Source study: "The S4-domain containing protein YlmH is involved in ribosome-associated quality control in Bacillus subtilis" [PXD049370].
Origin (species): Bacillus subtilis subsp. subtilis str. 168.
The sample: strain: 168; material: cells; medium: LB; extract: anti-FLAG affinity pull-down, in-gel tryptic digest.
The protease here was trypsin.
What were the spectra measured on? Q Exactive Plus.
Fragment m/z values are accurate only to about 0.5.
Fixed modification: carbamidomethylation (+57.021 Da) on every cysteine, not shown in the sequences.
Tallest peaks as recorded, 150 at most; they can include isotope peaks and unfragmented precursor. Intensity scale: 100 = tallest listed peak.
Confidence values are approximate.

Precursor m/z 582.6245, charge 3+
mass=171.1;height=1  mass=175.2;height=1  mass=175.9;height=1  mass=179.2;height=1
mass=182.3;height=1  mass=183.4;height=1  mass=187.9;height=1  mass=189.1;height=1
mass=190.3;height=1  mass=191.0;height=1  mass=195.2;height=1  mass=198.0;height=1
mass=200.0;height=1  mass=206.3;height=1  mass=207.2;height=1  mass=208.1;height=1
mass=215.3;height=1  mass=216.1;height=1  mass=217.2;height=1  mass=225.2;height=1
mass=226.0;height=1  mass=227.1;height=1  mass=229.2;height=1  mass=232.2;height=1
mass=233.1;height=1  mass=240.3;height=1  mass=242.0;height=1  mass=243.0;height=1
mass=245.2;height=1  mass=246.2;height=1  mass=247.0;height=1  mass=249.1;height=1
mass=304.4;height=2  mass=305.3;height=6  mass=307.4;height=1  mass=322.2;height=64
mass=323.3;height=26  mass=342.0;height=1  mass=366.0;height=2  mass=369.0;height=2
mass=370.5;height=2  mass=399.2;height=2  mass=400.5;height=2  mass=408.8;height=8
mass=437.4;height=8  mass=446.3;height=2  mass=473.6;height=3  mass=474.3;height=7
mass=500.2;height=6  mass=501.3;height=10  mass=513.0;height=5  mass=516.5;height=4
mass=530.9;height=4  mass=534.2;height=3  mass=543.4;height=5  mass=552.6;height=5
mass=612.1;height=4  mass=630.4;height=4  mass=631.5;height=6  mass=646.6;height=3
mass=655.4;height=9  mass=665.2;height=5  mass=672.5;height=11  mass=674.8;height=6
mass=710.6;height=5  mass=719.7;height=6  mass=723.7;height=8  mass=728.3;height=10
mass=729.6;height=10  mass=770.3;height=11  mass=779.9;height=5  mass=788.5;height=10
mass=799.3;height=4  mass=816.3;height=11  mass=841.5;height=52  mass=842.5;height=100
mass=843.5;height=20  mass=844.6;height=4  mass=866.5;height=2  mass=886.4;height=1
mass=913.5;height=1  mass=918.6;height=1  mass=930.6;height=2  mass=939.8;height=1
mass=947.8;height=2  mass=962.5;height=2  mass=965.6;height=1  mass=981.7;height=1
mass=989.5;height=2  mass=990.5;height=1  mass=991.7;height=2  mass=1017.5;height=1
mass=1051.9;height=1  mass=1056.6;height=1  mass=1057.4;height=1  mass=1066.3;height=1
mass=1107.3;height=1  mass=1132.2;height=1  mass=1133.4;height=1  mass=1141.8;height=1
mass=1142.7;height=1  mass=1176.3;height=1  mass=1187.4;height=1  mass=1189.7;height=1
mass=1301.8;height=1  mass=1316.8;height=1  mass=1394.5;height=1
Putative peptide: GIQ[Deamidated]VGTEIMSGPEADIK
Posterior probability: 0.95
Modified residues: deamidation on Q3
Error: -2.1 ppm
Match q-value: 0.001
Source protein: Large ribosomal subunit protein uL2 (rplB, P42919)
Location: 109-125
Species: Bacillus subtilis
Order not fixed by the main ion series: G1-I2, Q3-V4, G5-E7, P12-E13, A14-K17
Ions assigned:
y8++	408.8
y4	446.3
y9++	474.3
y10++	530.9
y6-NH3	655.4
y6	672.5
y13++	674.8
y7	729.6
y15++	788.5
y8	816.3
b9	930.6